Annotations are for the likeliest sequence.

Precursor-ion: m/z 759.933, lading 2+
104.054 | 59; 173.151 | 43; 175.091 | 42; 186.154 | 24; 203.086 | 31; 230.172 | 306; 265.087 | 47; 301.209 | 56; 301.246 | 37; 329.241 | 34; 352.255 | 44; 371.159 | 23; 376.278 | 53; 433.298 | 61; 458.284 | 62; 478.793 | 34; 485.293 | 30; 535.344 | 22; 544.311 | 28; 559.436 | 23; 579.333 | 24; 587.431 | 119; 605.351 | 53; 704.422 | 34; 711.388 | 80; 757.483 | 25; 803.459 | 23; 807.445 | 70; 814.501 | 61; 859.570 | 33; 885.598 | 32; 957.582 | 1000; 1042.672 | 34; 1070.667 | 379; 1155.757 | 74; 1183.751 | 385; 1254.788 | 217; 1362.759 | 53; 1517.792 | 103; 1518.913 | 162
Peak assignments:
- y2 +MD, 265.09
- b1 +[+229.1629]-K[+229.1629], 587.43
- b5, 957.58
- b6 +I, 1070.67
- b7 +L, 1183.75
- b8 +A, 1254.79
- a1, 559.44
- a6, 1042.67
- a7, 1155.76
- AM-28 internal, 175.09
- AM internal, 203.09
- PTGD internal, 371.16
- imm(M), 104.05
- whole tag, 230.17
Peptide matches:
#1 [+229.1629]-K[+229.1629]PTGDILAMD | 0.98
Formula: C61[13C]8H117N13[15N]2O20S; Calculated monoisotopic mass: 1517.8529 Da; Explained intensity: 68%; Backbone bonds with an ion: 5 of 9; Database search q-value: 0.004; Source protein: Fructose-bisphosphate aldolase, chromosomal (cbbAC, Q59100); Residues: 206-215; Protein's organism: Cupriavidus necator; Precursor neutral mass: 1517.851 Da; Cleavage: one end was not made by the enzyme; Order not shown by the fragments: P2-D5, M9-D10

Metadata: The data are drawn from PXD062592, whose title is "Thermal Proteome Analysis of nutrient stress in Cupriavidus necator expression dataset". Source organism: Cupriavidus necator H16. Conditions of this sample: strain: H16; material: cells. Enzyme: trypsin. The instrument in this experiment was Q Exactive. The software merged each recognised isotope cluster into one peak at charge 1.